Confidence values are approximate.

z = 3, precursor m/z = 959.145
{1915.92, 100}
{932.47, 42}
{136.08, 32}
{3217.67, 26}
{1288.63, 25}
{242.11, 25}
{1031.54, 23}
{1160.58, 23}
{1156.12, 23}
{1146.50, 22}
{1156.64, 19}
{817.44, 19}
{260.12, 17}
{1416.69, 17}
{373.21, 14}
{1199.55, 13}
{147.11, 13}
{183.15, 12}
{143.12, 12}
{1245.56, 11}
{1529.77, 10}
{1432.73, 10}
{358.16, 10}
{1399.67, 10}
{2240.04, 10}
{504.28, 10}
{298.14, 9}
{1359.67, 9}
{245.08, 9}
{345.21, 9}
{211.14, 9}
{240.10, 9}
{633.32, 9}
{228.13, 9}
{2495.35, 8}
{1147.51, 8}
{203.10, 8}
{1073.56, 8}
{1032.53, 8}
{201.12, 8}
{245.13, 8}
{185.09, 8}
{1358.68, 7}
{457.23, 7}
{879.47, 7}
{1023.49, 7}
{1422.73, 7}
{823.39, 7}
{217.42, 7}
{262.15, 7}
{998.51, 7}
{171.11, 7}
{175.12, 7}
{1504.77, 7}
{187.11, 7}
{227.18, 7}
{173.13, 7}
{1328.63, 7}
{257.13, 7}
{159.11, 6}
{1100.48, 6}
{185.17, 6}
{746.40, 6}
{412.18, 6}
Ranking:
1. SVTSSPSGSENLSLIQQEVDALEELSR [99%]
PTMs: none
Monoisotopic mass: 2874.4094 Da
Explained intensity: 31%
Protein: Golgi pH regulator (si:ch73-390b10.2, A0AC58GFS5)
Location: 233-259
Peak assignments: 175.12 is y1+ | 262.15 is y2+ | 504.28 is y4+ | 633.32 is y5+ | 746.40 is y6+ | 817.44 is y7+ | 932.47 is y8+ | 1031.54 is y9+ | 1160.58 is y10+ | 1288.63 is y11+ | 1416.69 is y12+ | 1529.77 is y13+ | 187.11 is b2+ | 245.13 is y2-NH3+ | 1399.67 is y12-NH3+ | 1328.63 is b14-H2O+ | 159.11 is a2+ | 242.11 is int. PSG

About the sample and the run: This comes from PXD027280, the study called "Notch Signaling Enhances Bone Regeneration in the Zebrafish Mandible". Organism(s): Danio rerio. Experimental condition: material: regenerating mandible tissue. Enzymatic digestion was performed using trypsin. MS/MS acquired on Q Exactive HF. Fragment peaks have been charge-reduced to 1+ wherever their charge could be determined.